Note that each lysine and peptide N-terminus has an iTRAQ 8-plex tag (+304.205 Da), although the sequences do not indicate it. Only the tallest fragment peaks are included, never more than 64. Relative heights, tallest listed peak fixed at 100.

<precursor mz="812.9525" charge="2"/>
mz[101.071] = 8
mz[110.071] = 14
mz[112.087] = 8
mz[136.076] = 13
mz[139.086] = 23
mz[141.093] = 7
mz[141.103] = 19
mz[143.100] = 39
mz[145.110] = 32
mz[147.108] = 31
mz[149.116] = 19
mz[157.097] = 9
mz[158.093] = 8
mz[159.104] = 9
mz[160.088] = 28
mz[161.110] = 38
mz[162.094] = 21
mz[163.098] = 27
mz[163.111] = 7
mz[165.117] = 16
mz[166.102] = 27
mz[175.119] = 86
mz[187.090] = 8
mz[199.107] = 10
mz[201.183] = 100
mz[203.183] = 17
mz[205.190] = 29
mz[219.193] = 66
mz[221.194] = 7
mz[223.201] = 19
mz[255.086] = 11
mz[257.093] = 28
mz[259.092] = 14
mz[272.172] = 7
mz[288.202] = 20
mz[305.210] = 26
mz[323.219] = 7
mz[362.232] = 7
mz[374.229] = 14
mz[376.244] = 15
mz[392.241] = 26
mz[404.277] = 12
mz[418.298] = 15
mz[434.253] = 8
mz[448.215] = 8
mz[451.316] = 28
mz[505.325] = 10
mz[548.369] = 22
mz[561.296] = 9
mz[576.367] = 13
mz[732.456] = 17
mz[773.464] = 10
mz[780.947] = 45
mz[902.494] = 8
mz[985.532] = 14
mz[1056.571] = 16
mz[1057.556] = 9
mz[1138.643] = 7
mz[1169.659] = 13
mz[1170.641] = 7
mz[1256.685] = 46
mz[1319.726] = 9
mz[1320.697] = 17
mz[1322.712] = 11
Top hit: SLAM(+15.99)ELVLTGDR
Match probability: 0.90
Could also be: none in contention
PTMs: oxidation on M4
Elemental formula: C62[13C]7H121N18[15N]O23S
Calculated mass: 1623.8809 Da
Error: +5.9 ppm
Share of listed intensity explained: 25%
Cleavages seen: 8 of 11
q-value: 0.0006
Taxon: Acanthochromis polyacanthus
Observed mass: 1623.890 Da
Interpreted peaks: 175.12 [y1], 780.95 [parent-CH4SO²⁺], 305.21 [intact tag], 392.24 [b1], 548.37 [a3], 1056.57 [y10-CH4SO], 985.53 [y9-CH4SO], 576.37 [b3], 1169.66 [y11-CH4SO], 505.33 [b2], 773.46 [y7], 561.30 [y5], 448.22 [y4], 902.49 [y8], 158.09 [y1-NH3], 112.09 [imm(R-NH3)]

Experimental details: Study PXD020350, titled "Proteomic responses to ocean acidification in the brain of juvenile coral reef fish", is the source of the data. The origin of the sample is Acanthochromis polyacanthus. Recorded for this sample: material: whole brain; time: juvenile, 5 weeks old; extract: protein, tryptic peptides, SCX fractionated; mixed channels: control and elevated CO2 (short-term, long-term, inter-generational) for sensitive and tolerant parental phenotypes. enzyme=trypsin. Spectra were acquired on Q Exactive HF.